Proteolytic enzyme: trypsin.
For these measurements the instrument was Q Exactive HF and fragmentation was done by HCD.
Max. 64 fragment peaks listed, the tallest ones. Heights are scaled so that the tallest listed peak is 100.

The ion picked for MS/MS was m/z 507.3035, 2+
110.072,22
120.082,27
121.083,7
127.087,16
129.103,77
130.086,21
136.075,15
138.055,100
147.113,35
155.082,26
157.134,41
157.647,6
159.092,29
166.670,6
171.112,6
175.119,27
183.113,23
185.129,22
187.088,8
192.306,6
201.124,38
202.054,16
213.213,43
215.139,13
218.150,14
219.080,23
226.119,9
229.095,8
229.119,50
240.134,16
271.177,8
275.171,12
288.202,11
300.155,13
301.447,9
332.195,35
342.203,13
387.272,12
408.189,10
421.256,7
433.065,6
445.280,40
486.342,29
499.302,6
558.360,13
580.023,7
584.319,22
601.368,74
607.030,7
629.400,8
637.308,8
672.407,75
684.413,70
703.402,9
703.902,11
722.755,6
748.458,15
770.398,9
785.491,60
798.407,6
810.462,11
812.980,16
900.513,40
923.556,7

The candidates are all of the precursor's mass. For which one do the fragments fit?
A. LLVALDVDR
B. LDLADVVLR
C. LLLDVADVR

Answer: B
Matching b and y ions: 2 for A, 10 for B and 2 for C.

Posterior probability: 0.99
Assignments: y(1) at 175.12, a(2) at 201.12, b(2) at 229.12, y(2)-17 at 271.18, y(2) at 288.20, int. DLA at 300.16, b(3) at 342.20, y(3) at 387.27, y(4) at 486.34, y(5) at 601.37, y(6) at 672.41, y(7) at 785.49, y(8) at 900.51